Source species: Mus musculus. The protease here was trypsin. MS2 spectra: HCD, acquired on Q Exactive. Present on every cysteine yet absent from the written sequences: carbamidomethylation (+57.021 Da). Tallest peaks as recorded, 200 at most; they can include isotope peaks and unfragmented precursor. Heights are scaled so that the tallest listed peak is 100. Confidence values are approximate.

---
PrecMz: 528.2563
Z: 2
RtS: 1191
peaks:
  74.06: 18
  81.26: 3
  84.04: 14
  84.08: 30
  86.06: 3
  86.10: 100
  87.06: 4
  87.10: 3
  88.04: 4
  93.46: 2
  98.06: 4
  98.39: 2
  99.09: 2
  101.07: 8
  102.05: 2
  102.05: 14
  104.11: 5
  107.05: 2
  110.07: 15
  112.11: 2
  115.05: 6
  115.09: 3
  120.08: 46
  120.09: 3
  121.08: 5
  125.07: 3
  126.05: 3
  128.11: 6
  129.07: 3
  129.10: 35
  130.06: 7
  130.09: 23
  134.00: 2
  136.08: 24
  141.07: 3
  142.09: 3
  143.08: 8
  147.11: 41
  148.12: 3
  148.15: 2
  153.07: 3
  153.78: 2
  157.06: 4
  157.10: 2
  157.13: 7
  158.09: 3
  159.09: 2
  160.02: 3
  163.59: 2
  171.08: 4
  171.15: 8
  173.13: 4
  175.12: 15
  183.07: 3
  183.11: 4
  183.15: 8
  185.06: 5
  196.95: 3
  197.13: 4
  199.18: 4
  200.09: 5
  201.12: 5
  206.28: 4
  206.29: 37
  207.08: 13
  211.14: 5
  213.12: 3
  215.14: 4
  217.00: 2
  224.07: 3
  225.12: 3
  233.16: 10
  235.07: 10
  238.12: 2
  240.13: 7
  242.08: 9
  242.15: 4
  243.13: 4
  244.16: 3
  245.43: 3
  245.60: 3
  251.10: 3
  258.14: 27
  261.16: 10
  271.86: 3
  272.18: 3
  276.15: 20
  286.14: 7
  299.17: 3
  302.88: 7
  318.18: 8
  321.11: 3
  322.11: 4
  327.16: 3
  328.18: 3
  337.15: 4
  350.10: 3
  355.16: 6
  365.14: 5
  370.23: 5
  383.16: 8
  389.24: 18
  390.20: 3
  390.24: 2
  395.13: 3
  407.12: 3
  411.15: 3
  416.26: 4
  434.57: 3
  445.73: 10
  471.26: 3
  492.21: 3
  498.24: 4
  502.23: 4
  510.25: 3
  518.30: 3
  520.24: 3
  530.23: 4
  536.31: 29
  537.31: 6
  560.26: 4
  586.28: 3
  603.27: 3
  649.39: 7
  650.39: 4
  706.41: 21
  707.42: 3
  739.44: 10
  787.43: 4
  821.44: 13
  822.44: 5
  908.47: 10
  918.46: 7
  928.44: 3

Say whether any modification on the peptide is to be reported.
Yes, list oxidation on M1 and deamidation on Q8.

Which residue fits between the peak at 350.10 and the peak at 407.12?
The peaks are 57.02 apart, matching glycine (G) with residue mass 57.02.

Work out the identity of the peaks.
147.11 = y1 +K, 276.15 = y2 +Q(+0.98), 389.24 = y3 +L, 536.31 = y4 +F, 649.39 = y5 +L, 706.41 = y6 +G, 821.44 = y7 +D, 908.47 = y8 +S, 235.07 = b2 +M(+15.99)S, 350.10 = b3 +D, 407.12 = b4 +G, 129.10 = y1-H2O, 130.09 = y1-NH3, 258.14 = y2-H2O, 518.30 = y4-H2O, 445.73 = y8-H2O^2, 171.08 = b2-CH4SO, 603.27 = b6-CH4SO, 207.08 = a2, 286.14 = int. DGL, 318.18 = int. GLF, 390.20 = int. FLQ(+0.98), 84.08 = imm K-NH3, 86.10 = imm L/I, 88.04 = imm D, 120.08 = imm F, 87.10 = imm L/I isotope, 121.08 = imm F isotope, 148.12 = y1 isotope, 390.24 = y3 isotope, 537.31 = y4 isotope, 650.39 = y5 isotope, 707.42 = y6 isotope, 822.44 = y7 isotope

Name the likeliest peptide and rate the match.
M(+15.99)SDGLFLQ(+0.98)K (confident)

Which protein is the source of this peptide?
Isocitrate dehydrogenase [NAD] subunit alpha, mitochondrial (Idh3a, Q9D6R2), residues 206 to 214.

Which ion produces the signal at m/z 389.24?
For m/z 389.24, the assignment is y3: the last 3 residues (LQK), charge 1+.

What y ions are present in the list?
y1, y2, y3, y4, y5, y6, y7 and y8.